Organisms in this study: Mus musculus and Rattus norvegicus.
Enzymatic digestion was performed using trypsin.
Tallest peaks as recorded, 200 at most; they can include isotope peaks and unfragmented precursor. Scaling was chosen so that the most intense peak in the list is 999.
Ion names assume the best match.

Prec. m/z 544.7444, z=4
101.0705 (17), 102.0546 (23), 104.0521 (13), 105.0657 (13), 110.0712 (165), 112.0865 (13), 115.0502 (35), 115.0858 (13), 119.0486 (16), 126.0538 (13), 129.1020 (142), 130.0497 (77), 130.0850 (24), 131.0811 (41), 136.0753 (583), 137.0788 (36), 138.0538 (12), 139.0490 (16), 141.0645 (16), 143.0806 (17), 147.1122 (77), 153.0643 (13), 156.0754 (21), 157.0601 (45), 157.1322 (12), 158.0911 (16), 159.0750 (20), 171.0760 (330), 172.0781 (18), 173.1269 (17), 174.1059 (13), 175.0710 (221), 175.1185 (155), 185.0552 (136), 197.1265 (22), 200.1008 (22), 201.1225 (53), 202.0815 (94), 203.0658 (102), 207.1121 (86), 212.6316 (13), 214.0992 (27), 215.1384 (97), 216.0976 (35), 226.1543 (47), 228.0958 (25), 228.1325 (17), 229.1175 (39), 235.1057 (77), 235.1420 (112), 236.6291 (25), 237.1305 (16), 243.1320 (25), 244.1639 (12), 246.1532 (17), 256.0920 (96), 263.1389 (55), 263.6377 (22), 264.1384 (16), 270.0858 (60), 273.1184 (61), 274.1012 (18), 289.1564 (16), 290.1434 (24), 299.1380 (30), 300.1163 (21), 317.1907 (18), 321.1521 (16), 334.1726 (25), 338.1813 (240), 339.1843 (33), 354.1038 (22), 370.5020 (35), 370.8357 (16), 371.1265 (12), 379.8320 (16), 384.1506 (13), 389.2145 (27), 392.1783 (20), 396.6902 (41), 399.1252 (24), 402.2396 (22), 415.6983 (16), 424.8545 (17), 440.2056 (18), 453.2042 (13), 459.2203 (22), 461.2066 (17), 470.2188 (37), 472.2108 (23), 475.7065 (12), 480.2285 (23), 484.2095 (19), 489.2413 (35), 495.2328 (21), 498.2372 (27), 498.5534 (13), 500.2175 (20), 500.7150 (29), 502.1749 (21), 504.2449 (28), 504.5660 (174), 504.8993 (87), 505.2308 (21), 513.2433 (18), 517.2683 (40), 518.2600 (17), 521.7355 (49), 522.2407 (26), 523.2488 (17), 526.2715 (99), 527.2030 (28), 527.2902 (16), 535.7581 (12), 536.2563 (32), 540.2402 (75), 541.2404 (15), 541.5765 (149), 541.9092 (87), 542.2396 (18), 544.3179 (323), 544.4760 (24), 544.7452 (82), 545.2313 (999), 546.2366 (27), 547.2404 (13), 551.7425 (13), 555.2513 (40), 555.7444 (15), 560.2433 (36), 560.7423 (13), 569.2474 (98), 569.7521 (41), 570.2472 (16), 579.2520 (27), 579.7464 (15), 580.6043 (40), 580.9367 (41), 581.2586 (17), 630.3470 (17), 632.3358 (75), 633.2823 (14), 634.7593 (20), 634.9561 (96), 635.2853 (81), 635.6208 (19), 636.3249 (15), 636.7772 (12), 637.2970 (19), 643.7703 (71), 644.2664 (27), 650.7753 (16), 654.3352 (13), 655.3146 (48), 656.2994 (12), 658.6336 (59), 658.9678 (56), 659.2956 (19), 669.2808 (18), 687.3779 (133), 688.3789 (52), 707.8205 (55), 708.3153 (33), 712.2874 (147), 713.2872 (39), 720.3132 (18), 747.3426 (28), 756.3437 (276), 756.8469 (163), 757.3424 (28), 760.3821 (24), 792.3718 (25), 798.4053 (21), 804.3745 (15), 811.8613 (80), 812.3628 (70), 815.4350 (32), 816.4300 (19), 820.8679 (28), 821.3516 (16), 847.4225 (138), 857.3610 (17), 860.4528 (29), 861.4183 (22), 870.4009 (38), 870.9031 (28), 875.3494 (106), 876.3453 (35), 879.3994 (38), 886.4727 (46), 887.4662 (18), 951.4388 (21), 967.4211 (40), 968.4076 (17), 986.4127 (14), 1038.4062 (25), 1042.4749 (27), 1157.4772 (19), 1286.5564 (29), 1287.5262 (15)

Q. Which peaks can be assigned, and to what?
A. 136.0753 Imm-Y; 756.3437 y12++; 175.0710 a2; 504.5660 y12+++; 110.0712 Imm-H; 756.8469 y12++ iso1; 175.1185 y1; 185.0552 b2-H2O; 235.1420 internal YV-CO; 203.0658 b2; 526.2715 y4; 256.0920 b3-H2O; 634.9561 y15+++; 504.8993 y12+++ iso1; 207.1121 internal AY-CO; 544.7452 parent++++; 635.2853 y15+++ iso1; 811.8613 y13-H2O++; 235.1057 internal AY; 540.2402 parent-H2O++++; 643.7703 y10++; 812.3628 y13-H2O++ iso1; 273.1184 y2-NH3; 658.6336 y16+++; 658.9678 y16+++ iso1; 707.8205 y11++; 263.1389 internal YV; 201.1225 internal VE-CO; 521.7355 y8++; 655.3146 y5; 226.1543 internal PK; 580.9367 y14+++ iso1; 131.0811 internal SA-CO; 396.6902 y6++; 580.6043 y14+++; 229.1175 internal VE; 879.3994 y7; 870.4009 y14++; 470.2188 internal PKED; 137.0788 Imm-Y iso1; 708.3153 y11++ iso1; 870.9031 y14++ iso1; 747.3426 y12-H2O++; 757.3424 y12++ iso2; 820.8679 y13++; 389.2145 y3; 1042.4749 y8; 579.2520 y9++; 644.2664 y10++ iso1; 522.2407 y8++ iso1; 792.3718 y6; 334.1726 internal AYV; 290.1434 y2; 102.0546 Imm-E; 472.2108 y11+++; 505.2308 y12+++ iso2; 392.1783 internal YVE; 634.7593 y10-H2O++; 159.0750 internal SA; 637.2970 y5-H2O; 635.6208 y15+++ iso2; 659.2956 y16+++ iso2; 1157.4772 y9; 274.1012 b3; 720.3132 internal PKEDYS; 440.2056 y7++; 237.1305 internal HV; 264.1384 internal YV iso1; 141.0645 internal SA-H2O; 158.0911 y1-NH3; 579.7464 y9++ iso1; 633.2823 internal PKEDY; 112.0865 Imm-R-NH3

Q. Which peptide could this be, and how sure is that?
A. DSAYVEPKEDYSHEHVDR
P(correct): 99%

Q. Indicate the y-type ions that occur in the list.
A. y1, y2, y3, y4, y5, y6, y7, y8, y9, y10, y11, y12, y13, y14, y15 and y16.